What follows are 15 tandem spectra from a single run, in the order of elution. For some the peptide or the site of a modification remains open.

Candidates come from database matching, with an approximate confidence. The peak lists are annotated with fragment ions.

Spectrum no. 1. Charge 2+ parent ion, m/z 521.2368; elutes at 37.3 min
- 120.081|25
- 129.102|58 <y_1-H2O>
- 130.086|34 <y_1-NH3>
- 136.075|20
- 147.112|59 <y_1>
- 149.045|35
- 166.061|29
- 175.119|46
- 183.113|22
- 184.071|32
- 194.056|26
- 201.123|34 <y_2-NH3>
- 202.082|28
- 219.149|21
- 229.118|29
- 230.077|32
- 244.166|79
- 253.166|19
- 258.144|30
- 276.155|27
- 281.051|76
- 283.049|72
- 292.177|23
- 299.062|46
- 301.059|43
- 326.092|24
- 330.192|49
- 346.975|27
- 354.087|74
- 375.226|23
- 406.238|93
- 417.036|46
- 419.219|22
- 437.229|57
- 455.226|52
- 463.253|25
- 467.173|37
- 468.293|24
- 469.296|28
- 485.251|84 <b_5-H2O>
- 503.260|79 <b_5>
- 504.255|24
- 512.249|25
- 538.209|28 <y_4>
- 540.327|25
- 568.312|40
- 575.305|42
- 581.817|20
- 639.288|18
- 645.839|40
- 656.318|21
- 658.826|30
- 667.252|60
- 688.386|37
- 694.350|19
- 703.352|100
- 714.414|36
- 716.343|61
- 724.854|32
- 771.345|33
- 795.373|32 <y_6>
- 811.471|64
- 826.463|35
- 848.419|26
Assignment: SSARTC[Carbamidomethyl]C[Carbamidomethyl]AK picked at isotope +1
Conf.: 40%
Other possibilities: something unlisted, 60%

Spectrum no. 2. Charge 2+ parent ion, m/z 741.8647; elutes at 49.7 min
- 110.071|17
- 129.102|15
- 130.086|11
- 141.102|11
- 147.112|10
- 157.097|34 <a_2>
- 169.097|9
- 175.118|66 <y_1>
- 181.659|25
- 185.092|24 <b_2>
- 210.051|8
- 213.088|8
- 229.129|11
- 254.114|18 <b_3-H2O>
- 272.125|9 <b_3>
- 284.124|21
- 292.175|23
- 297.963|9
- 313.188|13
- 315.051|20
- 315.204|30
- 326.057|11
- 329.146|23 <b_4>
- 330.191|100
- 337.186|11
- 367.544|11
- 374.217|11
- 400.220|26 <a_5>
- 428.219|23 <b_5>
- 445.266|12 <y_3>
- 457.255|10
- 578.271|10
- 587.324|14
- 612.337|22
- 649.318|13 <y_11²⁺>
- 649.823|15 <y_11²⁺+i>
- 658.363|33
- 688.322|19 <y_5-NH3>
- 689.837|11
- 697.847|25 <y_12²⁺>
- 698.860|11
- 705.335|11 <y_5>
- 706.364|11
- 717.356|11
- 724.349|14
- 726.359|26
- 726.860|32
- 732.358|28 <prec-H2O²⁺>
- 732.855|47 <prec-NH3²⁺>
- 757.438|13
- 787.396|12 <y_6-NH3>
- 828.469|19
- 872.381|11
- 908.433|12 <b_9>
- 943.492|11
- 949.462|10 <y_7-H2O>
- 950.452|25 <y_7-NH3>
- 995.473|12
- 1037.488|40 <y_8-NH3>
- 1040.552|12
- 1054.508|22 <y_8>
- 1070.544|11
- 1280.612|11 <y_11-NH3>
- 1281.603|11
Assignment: SPSGVSYVMENRR picked at isotope +1
Conf.: 99%
Other possibilities: none in contention
Cleavages seen: 9 of 12
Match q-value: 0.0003
Organism: Mycobacterium tuberculosis

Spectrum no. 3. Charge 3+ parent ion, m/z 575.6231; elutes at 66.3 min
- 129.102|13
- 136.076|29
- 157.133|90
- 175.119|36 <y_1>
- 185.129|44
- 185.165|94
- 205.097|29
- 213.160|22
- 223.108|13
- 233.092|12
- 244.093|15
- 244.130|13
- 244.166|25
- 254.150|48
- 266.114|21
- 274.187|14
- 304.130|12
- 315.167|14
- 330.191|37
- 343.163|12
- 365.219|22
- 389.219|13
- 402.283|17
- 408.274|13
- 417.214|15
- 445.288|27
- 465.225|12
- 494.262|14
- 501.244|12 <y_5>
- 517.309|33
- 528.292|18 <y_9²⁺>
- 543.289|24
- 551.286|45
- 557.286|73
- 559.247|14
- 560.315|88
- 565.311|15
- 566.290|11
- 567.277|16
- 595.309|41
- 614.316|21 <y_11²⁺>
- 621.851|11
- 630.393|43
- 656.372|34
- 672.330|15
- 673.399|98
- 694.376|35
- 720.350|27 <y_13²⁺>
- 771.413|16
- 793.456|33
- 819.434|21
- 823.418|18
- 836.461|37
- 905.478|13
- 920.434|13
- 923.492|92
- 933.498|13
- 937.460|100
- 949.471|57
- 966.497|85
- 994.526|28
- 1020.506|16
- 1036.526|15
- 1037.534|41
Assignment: VANPDGDVLWRPGGDR picked at isotope +1
Conf.: 80%
Other possibilities: something unlisted, 20%

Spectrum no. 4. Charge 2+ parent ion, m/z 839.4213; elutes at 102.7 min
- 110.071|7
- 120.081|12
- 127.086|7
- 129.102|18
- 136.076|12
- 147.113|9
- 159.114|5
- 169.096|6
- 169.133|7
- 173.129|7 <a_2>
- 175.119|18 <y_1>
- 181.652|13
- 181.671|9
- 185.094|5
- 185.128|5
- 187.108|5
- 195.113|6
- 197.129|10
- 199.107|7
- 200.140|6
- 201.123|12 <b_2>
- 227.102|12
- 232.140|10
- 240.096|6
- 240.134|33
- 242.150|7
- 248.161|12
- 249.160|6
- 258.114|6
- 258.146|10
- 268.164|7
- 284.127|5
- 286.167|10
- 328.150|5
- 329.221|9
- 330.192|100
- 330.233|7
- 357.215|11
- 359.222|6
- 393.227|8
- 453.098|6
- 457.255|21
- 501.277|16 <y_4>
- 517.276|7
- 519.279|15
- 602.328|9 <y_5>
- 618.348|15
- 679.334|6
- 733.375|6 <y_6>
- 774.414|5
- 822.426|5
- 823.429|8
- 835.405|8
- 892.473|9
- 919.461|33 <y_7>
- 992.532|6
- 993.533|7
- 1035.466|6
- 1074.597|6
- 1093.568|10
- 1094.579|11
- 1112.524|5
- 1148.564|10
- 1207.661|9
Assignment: ISISELDWMTPQTR picked at isotope +1
Conf.: 90%
Other possibilities: none in contention
Cleavages seen: 6 of 13
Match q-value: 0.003
Organism: Mycobacterium tuberculosis

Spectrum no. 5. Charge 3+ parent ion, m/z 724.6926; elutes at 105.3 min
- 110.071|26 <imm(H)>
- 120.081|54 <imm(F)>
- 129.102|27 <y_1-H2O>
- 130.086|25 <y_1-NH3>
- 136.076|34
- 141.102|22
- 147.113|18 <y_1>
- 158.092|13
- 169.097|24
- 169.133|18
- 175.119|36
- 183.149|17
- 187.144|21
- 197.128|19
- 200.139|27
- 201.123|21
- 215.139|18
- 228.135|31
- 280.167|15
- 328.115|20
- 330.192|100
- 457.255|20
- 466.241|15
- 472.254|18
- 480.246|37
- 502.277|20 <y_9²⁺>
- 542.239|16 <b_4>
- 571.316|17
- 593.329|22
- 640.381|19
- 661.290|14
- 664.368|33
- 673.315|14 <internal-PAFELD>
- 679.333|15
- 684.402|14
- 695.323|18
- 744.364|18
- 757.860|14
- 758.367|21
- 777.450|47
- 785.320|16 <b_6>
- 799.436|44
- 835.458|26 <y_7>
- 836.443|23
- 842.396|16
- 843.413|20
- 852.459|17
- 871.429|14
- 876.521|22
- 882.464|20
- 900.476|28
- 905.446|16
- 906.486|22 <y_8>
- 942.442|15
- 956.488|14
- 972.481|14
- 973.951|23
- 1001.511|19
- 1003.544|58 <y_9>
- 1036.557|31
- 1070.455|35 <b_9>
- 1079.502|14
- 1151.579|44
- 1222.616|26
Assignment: W[Trp->Kynurenin]DHVQDIGDVPAFELDAIK
Conf.: 35%
Other possibilities: something unlisted, 65%

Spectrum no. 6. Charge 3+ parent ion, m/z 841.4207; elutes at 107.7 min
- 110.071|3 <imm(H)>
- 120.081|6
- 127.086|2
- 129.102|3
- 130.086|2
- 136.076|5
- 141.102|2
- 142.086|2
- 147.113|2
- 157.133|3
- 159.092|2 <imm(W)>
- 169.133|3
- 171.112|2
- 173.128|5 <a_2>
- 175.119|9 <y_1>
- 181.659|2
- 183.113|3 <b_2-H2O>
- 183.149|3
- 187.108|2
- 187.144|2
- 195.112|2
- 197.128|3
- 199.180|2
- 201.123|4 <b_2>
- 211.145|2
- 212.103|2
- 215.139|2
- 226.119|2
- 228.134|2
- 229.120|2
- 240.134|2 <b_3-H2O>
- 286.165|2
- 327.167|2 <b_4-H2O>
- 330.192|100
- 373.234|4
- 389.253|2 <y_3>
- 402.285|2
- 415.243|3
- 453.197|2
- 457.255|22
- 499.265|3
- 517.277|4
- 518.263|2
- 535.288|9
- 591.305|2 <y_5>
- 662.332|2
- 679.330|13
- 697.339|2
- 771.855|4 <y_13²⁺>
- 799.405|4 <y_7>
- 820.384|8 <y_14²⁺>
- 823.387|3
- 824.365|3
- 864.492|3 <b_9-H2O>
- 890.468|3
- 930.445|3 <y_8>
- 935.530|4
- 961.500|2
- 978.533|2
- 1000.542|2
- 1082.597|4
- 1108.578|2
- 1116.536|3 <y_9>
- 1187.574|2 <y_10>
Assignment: LSGSIDVPLPPEEAWMHASDLTR picked at isotope +1
Conf.: 90%
Other possibilities: none in contention
Cleavages seen: 10 of 22
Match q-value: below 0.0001
Organism: Mycobacterium tuberculosis

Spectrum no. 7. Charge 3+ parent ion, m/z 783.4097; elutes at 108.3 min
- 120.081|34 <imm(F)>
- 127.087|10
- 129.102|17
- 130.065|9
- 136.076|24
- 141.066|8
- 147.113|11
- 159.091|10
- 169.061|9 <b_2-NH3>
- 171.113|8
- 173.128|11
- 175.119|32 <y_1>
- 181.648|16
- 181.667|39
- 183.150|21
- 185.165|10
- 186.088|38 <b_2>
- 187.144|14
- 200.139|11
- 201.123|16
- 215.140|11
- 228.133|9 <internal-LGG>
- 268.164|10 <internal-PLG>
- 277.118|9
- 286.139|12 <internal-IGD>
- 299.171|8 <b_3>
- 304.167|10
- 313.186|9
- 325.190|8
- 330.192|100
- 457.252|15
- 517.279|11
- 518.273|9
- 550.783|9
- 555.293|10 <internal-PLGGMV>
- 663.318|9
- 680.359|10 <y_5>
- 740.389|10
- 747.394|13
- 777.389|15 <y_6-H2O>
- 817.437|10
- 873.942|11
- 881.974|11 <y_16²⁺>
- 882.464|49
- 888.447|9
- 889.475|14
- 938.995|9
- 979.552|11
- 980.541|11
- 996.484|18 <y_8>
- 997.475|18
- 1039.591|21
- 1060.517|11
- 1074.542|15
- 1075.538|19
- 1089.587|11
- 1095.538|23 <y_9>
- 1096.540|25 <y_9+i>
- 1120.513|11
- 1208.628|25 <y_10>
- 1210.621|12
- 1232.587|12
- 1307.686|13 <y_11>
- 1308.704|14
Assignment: ANIGDLPLGGMVIVNSDEFTKR picked at isotope +2
Conf.: 90%
Other possibilities: none in contention
Cleavages seen: 9 of 21
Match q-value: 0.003
Organism: Mycobacterium tuberculosis

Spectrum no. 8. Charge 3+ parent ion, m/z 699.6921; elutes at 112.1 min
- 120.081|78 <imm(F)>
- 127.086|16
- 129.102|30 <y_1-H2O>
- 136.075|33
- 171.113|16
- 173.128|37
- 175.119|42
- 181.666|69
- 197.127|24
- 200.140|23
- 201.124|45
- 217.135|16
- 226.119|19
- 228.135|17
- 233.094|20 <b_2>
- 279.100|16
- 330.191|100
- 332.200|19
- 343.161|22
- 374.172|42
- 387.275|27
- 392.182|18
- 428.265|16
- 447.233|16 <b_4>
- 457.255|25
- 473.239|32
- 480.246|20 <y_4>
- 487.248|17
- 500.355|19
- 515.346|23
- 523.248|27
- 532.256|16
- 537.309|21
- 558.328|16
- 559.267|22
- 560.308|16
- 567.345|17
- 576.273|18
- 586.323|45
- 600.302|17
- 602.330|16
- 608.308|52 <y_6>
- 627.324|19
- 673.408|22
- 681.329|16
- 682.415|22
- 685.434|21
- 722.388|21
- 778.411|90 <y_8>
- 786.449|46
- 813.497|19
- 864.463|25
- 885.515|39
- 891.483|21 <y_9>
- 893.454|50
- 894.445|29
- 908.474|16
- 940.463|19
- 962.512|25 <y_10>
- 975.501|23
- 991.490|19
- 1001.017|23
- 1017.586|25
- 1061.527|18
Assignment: MTLTDGTELTAALGIGAFADK picked at isotope +1
Conf.: 90%
Other possibilities: none in contention
Cleavages seen: 7 of 20
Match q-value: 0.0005
Organism: Mycobacterium tuberculosis

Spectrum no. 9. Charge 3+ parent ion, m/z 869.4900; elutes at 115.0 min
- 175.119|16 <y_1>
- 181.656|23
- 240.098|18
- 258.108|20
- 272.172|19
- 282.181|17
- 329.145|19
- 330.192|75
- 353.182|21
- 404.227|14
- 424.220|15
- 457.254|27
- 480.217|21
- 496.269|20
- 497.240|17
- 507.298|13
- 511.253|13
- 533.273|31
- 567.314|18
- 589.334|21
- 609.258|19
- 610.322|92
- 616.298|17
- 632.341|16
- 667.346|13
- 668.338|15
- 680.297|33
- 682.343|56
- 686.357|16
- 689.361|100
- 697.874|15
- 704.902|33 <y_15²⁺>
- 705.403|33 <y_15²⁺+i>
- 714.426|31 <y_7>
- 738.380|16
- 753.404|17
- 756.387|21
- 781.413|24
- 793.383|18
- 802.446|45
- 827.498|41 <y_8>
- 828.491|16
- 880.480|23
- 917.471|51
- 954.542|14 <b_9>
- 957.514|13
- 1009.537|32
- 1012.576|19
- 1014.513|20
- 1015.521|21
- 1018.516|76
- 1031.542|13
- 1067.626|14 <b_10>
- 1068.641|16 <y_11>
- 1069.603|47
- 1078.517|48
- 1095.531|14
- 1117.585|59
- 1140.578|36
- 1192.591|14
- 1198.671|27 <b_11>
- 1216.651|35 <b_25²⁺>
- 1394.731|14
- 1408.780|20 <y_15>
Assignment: KVSPLAVQMIMPN[Deamidated]GAAAVIGLQLGAR
Conf.: 65%
Other possibilities: something unlisted, 35%

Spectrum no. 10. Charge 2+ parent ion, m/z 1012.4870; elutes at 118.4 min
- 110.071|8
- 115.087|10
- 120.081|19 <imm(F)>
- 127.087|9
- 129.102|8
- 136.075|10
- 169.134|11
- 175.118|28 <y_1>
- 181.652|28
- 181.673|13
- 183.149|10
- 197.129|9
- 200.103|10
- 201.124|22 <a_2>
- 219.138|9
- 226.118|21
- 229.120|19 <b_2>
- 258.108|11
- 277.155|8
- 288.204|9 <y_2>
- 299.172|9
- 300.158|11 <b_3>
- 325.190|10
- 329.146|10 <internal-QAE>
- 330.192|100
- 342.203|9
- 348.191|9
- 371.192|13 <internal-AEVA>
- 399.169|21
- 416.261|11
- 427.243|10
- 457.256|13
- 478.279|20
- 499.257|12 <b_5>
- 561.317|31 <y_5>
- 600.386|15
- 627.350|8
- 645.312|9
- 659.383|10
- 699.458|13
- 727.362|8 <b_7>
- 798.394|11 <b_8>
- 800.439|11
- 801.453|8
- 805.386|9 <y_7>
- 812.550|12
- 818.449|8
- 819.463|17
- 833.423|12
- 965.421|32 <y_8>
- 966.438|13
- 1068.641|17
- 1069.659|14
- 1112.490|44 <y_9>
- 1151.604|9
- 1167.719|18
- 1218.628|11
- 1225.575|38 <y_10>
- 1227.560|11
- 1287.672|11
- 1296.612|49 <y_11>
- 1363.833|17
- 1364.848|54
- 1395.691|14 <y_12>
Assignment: DLAQAEVALFC[Carbamidomethyl]EDMAALR picked at isotope +1
Conf.: 98%
Other possibilities: none in contention
Cleavages seen: 12 of 17
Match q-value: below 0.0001
Organism: Mycobacterium tuberculosis

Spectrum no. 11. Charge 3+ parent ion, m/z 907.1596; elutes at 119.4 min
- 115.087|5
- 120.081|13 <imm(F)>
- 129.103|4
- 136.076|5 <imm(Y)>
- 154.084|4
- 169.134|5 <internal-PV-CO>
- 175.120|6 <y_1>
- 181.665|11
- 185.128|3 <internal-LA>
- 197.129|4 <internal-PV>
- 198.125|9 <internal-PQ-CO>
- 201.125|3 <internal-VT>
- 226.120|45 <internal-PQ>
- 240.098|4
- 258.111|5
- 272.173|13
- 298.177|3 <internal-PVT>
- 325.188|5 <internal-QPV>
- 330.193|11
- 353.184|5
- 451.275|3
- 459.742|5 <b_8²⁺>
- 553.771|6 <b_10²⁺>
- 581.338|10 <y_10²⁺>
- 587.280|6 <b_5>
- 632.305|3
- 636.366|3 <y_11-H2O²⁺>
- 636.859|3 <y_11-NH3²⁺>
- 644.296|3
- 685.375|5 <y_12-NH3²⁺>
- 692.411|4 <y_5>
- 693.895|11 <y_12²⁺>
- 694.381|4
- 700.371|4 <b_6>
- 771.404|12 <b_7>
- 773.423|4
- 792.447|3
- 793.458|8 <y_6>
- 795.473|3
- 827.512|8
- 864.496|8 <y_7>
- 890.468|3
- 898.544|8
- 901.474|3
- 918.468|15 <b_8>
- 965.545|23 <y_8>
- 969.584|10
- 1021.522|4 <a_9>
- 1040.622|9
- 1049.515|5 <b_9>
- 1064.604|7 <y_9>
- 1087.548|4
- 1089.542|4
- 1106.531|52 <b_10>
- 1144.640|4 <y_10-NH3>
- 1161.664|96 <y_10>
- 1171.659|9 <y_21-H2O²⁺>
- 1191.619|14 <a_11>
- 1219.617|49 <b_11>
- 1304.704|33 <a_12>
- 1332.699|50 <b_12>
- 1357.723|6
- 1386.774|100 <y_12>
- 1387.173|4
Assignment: SRDVELAFMGLIPQPVTATQLLYR picked at isotope +1
Conf.: 99%
Other possibilities: none in contention
Cleavages seen: 15 of 23
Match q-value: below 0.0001
Organism: Mycobacterium tuberculosis

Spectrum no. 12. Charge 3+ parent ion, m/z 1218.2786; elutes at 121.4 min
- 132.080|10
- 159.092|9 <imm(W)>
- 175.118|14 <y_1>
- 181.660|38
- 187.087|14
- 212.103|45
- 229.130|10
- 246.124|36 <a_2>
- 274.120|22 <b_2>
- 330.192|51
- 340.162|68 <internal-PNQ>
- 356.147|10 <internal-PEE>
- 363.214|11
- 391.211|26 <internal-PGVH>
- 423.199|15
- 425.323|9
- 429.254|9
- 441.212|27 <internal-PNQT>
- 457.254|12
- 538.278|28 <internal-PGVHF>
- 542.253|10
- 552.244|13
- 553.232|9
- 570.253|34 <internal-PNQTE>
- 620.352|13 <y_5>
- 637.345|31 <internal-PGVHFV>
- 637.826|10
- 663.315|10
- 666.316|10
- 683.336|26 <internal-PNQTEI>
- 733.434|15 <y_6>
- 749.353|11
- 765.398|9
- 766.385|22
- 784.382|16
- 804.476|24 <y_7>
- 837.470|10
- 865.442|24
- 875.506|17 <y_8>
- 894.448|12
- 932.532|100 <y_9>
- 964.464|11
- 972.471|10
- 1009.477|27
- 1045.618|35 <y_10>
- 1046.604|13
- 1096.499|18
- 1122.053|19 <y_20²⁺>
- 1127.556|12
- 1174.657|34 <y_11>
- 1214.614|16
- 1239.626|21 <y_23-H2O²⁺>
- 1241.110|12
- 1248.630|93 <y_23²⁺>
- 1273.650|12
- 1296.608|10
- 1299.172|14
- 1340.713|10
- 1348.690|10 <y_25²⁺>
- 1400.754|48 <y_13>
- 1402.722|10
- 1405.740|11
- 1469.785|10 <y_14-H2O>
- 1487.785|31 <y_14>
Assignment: SWPNQTEITVPGVHFVQEDSPEEIGAAIAQFVR picked at isotope +1
Conf.: 90%
Other possibilities: none in contention
Cleavages seen: 14 of 32
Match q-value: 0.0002
Organism: Mycobacterium tuberculosis

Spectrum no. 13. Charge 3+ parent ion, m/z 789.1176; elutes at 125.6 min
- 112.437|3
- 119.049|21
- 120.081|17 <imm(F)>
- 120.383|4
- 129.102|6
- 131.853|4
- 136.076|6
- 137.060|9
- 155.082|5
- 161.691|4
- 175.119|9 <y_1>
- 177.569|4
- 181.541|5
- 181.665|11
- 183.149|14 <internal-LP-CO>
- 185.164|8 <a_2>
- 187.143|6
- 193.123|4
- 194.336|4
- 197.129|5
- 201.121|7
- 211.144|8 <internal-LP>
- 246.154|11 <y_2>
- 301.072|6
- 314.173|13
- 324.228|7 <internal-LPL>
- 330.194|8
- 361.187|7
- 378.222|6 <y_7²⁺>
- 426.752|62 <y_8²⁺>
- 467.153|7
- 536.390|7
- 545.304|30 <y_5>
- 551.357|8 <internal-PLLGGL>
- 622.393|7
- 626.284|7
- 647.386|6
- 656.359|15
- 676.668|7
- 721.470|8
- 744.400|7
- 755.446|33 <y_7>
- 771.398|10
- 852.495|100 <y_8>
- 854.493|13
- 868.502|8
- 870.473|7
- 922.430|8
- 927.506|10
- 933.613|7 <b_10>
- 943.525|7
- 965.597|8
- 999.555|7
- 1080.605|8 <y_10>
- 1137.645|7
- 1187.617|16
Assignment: VLPLLGGLAVM[Oxidation]FGDLPPLPTTAR picked at isotope +1
Conf.: 90%
Other possibilities: none in contention
Cleavages seen: 7 of 22
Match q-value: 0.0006
Organism: Mycobacterium tuberculosis

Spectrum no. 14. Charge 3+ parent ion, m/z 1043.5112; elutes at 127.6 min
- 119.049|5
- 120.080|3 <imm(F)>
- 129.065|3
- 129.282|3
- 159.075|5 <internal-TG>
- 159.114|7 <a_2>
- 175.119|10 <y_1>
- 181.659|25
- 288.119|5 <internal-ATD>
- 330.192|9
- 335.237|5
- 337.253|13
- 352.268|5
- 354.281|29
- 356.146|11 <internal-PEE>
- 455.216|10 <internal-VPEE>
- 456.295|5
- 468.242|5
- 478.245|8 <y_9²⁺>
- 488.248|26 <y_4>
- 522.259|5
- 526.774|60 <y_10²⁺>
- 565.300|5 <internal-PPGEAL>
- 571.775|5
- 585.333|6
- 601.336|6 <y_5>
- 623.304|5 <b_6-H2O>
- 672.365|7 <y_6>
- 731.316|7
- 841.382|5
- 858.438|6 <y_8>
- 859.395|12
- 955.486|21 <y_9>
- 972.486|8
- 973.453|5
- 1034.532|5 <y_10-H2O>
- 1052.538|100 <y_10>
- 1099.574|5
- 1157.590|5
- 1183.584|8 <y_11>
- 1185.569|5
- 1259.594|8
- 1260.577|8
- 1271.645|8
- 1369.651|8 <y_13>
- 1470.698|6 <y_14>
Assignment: SVPEEVFEQIATDVLTGEMPPGEALPSER picked at isotope +1
Conf.: 90%
Other possibilities: none in contention
Cleavages seen: 10 of 28
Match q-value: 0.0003
Organism: Mycobacterium tuberculosis

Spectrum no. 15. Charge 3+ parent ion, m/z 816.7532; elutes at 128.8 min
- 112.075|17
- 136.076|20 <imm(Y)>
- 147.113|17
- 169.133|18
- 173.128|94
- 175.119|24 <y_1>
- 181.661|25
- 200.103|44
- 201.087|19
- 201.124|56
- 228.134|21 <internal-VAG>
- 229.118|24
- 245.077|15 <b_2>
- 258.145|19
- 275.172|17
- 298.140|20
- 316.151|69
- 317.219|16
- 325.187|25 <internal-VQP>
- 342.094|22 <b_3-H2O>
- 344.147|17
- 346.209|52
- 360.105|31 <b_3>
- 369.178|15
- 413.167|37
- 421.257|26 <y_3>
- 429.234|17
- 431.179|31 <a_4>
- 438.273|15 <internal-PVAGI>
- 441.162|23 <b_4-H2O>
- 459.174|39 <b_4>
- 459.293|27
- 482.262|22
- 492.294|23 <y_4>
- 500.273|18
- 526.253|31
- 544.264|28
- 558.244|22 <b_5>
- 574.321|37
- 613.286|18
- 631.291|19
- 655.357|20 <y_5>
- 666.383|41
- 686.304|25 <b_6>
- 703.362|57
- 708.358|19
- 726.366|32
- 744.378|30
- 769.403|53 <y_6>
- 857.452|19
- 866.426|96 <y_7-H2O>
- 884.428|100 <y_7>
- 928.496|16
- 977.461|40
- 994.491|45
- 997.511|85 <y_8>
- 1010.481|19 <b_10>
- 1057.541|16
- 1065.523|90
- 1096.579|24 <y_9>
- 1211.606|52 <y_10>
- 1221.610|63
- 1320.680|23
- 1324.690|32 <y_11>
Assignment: EDDVVQPVAGILDVLDNYAFVR picked at isotope +1
Conf.: 99%
Other possibilities: none in contention
Cleavages seen: 16 of 21
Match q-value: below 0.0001
Organism: Mycobacterium tuberculosis

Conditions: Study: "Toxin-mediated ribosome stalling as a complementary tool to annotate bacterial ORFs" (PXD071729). The sample was taken from Mycobacterium tuberculosis H37Rv. Digestion of the proteins employed trypsin. MS used: Orbitrap Eclipse.